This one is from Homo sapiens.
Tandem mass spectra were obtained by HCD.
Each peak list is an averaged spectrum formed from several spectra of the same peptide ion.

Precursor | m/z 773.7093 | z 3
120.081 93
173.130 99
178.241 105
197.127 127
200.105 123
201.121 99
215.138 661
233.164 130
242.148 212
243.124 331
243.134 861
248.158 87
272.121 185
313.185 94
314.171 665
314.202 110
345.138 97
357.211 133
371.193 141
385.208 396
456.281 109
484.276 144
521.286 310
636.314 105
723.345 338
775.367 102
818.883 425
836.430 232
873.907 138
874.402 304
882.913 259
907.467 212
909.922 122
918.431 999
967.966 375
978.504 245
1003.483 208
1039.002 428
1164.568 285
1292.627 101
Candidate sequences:
1. LEAAVAEAEQQGEATLSDAKC[+57.0215]K 60%
Interpreted peaks:
| m/z | ion |
|---|---|
| 918.431 | y17^2 |
| 243.134 | b2 |
| 314.171 | b3 |
| 215.138 | a2 |
| 1039.002 | y20^2 |
| 385.208 | b4 |
| 967.966 | y18^2 |
| 874.402 | y16-NH3^2 |
| 882.913 | y16^2 |
| 242.148 | internal-AAV |
| 1003.483 | y19^2 |
| 272.121 | internal-EAA |
| 484.276 | b5 |
| 371.193 | internal-EAAV |
| 873.907 | y16-H2O^2 |
| 357.211 | a4 |
| 909.922 | y17-NH3^2 |
| 456.281 | a5 |
| 201.121 | internal-LS |
| 173.130 | internal-LS-CO |
| 313.185 | internal-AAVA |